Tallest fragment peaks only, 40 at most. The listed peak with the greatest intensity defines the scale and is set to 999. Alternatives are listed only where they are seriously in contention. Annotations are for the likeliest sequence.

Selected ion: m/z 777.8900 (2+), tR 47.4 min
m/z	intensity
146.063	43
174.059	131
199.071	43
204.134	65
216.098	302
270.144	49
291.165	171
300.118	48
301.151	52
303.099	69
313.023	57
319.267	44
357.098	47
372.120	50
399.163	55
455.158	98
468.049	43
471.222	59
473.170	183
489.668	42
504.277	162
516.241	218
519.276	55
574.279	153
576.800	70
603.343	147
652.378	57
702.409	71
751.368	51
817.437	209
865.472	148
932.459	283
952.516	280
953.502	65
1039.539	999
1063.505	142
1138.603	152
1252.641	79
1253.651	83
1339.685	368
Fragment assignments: 199.071 is b2-NH3 | 216.098 is b2 | 301.151 is internal SNV | 399.163 is b4-H2O | 504.277 is y4 | 516.241 is b5 | 603.343 is y5 | 702.409 is y6 | 865.472 is y7 | 952.516 is y8 | 1039.539 is y9 | 1138.603 is y10 | 1252.641 is y11 | 1253.651 is y11 13C | 1339.685 is y12
Putative peptide: SQSNVSSYVVDLTR
Probability: 99%
Not ruled out: none in contention
Modifications: none | Molecular formula: C65H107N19O25 | Calculated monoisotopic mass: 1553.7686 Da | Matched intensity: 58%

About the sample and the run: Organism: Homo sapiens. The spectra were recorded with HCD fragmentation.